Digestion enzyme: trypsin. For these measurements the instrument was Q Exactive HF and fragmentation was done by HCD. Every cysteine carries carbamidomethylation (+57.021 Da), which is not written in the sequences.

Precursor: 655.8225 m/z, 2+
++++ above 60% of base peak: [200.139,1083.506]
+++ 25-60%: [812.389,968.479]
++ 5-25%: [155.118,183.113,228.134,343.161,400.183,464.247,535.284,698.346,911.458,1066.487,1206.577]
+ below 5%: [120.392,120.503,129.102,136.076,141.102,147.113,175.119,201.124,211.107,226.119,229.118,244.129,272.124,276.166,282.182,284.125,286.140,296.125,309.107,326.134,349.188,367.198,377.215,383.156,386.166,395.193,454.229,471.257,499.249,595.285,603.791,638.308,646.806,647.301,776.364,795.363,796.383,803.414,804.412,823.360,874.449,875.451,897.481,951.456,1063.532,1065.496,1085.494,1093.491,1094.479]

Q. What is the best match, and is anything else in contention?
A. NIDGVNYASTTR
Estimated confidence: 99%
Also possible: none found

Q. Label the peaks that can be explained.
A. [(136.08, "immonium Y"), (175.12, "y1"), (200.14, "a2"), (201.12, "internal ID-CO"), (211.11, "b2-NH3"), (228.13, "b2"), (229.12, "internal ID"), (272.12, "internal DGV"), (276.17, "y2"), (286.14, "internal IDG"), (326.13, "b3-NH3"), (343.16, "b3"), (377.22, "y3"), (383.16, "b4-NH3"), (386.17, "internal DGVN"), (400.18, "b4"), (464.25, "y4"), (471.26, "a5"), (499.25, "b5"), (535.28, "y5"), (595.29, "b6-H2O"), (647.30, "p-NH3++"), (698.35, "y6"), (776.36, "b7"), (795.36, "y7-NH3"), (812.39, "y7"), (911.46, "y8"), (951.46, "y9-NH3"), (968.48, "y9"), (1065.50, "y10-H2O"), (1066.49, "y10-NH3"), (1083.51, "y10")]

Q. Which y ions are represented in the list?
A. y1, y2, y3, y4, y5, y6, y7, y8, y9 and y10.

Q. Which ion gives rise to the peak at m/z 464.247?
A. It is y4 at m/z 464.247: the last 4 residues (STTR), charge 1+.

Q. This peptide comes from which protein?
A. Cathepsin Z (ctsz, A0A8D3C879), residues 85 to 96.

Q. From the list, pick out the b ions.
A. b2, b3, b4, b5 and b7.